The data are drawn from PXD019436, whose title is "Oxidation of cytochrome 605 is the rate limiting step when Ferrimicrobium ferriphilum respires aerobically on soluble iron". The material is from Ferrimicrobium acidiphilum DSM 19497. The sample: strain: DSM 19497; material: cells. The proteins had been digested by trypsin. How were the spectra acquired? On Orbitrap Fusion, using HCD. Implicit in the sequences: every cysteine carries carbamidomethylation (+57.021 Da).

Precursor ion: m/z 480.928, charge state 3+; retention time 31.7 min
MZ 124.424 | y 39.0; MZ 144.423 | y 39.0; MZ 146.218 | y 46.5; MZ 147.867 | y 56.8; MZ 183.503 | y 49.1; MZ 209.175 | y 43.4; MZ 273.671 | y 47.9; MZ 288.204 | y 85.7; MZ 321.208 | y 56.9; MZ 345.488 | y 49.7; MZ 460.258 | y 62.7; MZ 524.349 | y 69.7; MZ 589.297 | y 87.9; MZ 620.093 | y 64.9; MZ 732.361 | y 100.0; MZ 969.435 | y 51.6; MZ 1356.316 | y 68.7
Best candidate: TPVLIEAQEGDLR
Confidence: 0.90
Mods: none
Intensity explained: 30%
Cleavages seen: 4 of 12
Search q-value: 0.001
Protein: Prolyl tripeptidyl peptidase (ptpA3, A0A0D8FQ80)
Location: 586-598
Protein's organism: Ferrimicrobium acidiphilum
Precursor neutral mass: 1439.762 Da
Order not shown by the fragments: T1-I5, E6-Q8, G10-D11, L12-R13
Assigned peaks:
  288.204 y2 +LR
  460.258 y4 +GD
  589.297 y5 +E
  524.349 b5